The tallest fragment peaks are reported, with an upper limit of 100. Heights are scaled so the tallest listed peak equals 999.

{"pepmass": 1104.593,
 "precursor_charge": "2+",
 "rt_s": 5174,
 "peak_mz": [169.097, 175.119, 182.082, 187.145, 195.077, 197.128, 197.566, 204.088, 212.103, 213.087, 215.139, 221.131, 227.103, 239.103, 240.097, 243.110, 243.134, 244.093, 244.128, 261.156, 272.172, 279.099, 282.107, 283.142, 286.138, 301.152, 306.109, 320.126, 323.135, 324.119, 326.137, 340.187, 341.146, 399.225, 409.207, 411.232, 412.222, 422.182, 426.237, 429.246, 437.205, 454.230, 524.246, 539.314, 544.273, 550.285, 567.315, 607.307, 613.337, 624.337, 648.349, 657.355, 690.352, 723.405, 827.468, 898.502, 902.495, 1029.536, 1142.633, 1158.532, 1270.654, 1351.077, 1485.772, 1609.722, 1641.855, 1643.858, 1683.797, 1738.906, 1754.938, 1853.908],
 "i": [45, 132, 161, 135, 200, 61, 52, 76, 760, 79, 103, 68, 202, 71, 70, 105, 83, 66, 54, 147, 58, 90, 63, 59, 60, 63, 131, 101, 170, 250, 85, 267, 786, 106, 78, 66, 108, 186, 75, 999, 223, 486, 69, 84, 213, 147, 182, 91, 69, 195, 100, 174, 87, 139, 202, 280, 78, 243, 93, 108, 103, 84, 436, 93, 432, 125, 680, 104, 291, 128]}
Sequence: NPEILGVTNQLMAGLLDPANK - secure
Modified residues: none; Intensity explained: 69%; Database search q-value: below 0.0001; Precursor neutral mass: 2207.171 Da
Peak identities: 169.10 = int PA, 195.08 = b2-NH3+, 212.10 = b2+, 213.09 = int DP, 215.14 = int EI-CO, 227.10 = int PE, 243.11 = int NQ, 243.13 = int EI, 244.13 = y2-NH3+, 261.16 = y2+, 283.14 = int PAN, 323.14 = b3-H2O+, 324.12 = b3-NH3+, 340.19 = int PEI, 341.15 = b3+, 399.23 = int GLLD, 412.22 = y4-NH3+, 426.24 = a4+, 429.25 = y4+, 437.21 = b4-NH3+, 454.23 = b4+, 544.27 = y5+, 550.29 = b5-NH3+, 567.32 = b5+, 607.31 = b6-NH3+, 624.34 = b6+, 657.36 = y6+, 723.41 = b7+, 827.47 = y8+, 898.50 = y9+, 1029.54 = y10+, 1142.63 = y11+, 1485.77 = y14+, 1641.86 = y16+, 1754.94 = y17+

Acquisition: The digestion used trypsin. Precursor fragmentation: HCD.